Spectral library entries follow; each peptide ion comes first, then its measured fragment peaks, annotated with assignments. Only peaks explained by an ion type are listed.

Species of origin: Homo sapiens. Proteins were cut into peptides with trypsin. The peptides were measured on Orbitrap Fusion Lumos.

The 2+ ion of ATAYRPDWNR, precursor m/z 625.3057
136.075 15 (Y immonium)
145.096 12 (a_2)
155.081 10 (b_2-18)
158.091 6 (y_1-17)
159.091 5 (W immonium)
173.092 11 (b_2)
175.118 38 (y_1)
207.113 7 (int AY-28)
226.118 27 (b_3-18)
235.107 21 (int AY)
272.135 6 (y_2-17)
289.160 5 (y_2)
407.191 5 (b_4)
458.214 11 (y_3-17)
475.240 100 (y_3)
530.750 6 (y_8-17^2)
538.249 6 (b_9^2)
539.259 7 (y_8^2)
563.293 16 (b_5)
616.300 21 (p-18^2)
616.798 36 (p-17^2)
670.298 8 (y_5-17)
687.318 61 (y_5)
775.369 95 (b_7)
826.388 17 (y_6-17)
989.456 21 (y_7-17)
1047.499 7 (a_9)
1060.489 29 (y_8-17)
1075.488 24 (b_9)
Assignment confidence: confident, 99%

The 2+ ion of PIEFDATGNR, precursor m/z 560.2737
120.080 8 (F immonium)
158.092 2 (y_1-17)
175.119 9 (y_1)
183.149 94 (a_2)
211.144 27 (b_2)
215.139 4 (int IE-28)
243.134 4 (int IE)
263.104 1 (int FD)
272.135 2 (y_2-17)
312.191 1 (a_3)
322.177 1 (b_3-18)
329.156 2 (y_3-17)
340.187 15 (b_3)
346.183 4 (y_3)
430.206 2 (y_4-17)
447.231 7 (y_4)
487.257 2 (b_4)
500.259 1 (y_5-18)
501.243 2 (y_5-17)
518.268 36 (y_5)
551.274 3 (p-18^2)
602.282 2 (b_5)
616.268 2 (y_6-17)
633.295 22 (y_6)
763.343 2 (y_7-17)
780.363 40 (y_7)
891.394 13 (y_8-18)
909.404 100 (y_8)
1005.471 1 (y_9-17)
1022.487 29 (y_9)
Assignment confidence: confident, 99%

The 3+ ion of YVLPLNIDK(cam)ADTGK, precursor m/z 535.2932
136.075 70 (Y immonium)
147.112 8 (y_1)
204.133 6 (y_2)
235.143 100 (a_2)
263.139 52 (b_2)
305.182 19 (y_3)
325.187 17 (int PLN)
410.222 10 (y_11^3)
491.246 4 (y_5)
509.759 10 (y_9^2)
566.304 15 (y_10^2)
606.320 4 (y_11-17^2)
614.829 93 (y_11^2)
662.369 6 (y_12-18^2)
662.861 5 (y_12-17^2)
671.372 53 (y_12^2)
676.361 9 (y_6)
682.384 4 (b_6-18)
791.388 23 (y_7)
904.471 13 (y_8)
1001.496 4 (y_9-17)
1018.514 31 (y_9)
1131.597 18 (y_10)
1228.651 7 (y_11)
Assignment confidence: fairly confident, 85%